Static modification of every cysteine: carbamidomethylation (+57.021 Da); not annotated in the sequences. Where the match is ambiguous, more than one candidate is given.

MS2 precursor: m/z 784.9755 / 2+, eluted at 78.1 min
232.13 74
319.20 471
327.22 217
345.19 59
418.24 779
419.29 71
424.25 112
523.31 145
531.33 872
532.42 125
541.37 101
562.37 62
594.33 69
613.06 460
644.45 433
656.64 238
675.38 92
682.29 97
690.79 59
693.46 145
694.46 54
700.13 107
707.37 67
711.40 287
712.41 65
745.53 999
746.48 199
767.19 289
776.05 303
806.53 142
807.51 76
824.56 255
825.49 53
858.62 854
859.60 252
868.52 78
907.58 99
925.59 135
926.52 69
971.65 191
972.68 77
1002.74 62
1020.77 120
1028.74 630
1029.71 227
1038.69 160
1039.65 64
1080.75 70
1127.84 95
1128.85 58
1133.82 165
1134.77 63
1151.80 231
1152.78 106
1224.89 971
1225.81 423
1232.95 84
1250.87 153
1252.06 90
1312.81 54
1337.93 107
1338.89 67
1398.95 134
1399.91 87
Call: AVSSPVGLLTLIVSGR
Match probability: 0.99
Other candidates: none
Calculated monoisotopic mass: 1567.9297 Da; Backbone bonds with an ion: 13 of 15; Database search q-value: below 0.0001; Protein: methylated-DNA--[protein]-cysteine S-methyltransferase (H641_05756, U1FBI7); Organism: Cutibacterium granulosum; Residues whose order the peaks leave open: A1-V2, G15-R16
Fragment matches:
ion	m/z
y2	232.13
y3	319.20
y4	418.24
y5	531.33
y6	644.45
y7	745.53
y8	858.62
y9	971.65
y10	1028.74
y11	1127.84
y12	1224.89
y12++	613.06
y13++	656.64
y14	1398.95
y14++	700.13
b4	345.19
b6	541.37
b8	711.40
b9	824.56
b10	925.59
b11	1038.69
b12	1151.80
b13	1250.87
b14	1337.93
b4-H2O	327.22
b5-H2O	424.25
b6-H2O	523.31
b8-H2O	693.46
b9-H2O	806.53
b10-H2O	907.58
b11-H2O	1020.77
b12-H2O	1133.82
p-H2O++	776.05
y4 iso1	419.29
y5 iso1	532.42
b8 iso1	712.41
y7 iso1	746.48
b9-H2O iso1	807.51
b9 iso1	825.49
y8 iso1	859.60
b10 iso1	926.52
y9 iso1	972.68
y10 iso1	1029.71
b11 iso1	1039.65
y11 iso1	1128.85
b12 iso1	1152.78
y12 iso1	1225.81
b13 iso1	1252.06
b14 iso1	1338.89
y14 iso1	1399.91

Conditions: In terms of species, the sample is from Cutibacterium granulosum DSM 20700. Digested with trypsin. The fragmentation method was CID, and the measurements were made on Orbitrap Fusion Lumos. Expect fragment mass errors of up to 0.5 m/z.